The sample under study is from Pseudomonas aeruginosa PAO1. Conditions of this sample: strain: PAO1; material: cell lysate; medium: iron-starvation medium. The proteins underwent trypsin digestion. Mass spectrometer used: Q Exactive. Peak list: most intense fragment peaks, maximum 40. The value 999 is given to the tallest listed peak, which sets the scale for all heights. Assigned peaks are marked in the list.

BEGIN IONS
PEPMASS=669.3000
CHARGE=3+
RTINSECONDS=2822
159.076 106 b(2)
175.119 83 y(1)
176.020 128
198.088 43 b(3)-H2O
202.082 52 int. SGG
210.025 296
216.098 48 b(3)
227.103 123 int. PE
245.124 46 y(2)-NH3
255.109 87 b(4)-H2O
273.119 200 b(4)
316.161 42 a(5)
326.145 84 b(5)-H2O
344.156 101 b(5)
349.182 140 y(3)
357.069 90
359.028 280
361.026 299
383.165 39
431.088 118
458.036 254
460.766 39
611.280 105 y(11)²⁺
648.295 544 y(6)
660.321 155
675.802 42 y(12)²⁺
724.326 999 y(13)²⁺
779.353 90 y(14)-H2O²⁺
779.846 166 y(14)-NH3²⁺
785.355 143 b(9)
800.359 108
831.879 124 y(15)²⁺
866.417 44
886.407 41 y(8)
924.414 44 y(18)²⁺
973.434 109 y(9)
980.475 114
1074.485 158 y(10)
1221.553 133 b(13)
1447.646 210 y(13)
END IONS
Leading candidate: ASGGASQPEFTSTHPSDSSR
Est. probability: 99%
Molecular formula: C81H124N26O34
Matched intensity: 67%
Bonds covered: 14 of 19
Species: Pseudomonas aeruginosa
Neutral mass: 2004.878 Da
Order not fixed by the main ion series: A1-S2, S6-Q7, P15-D17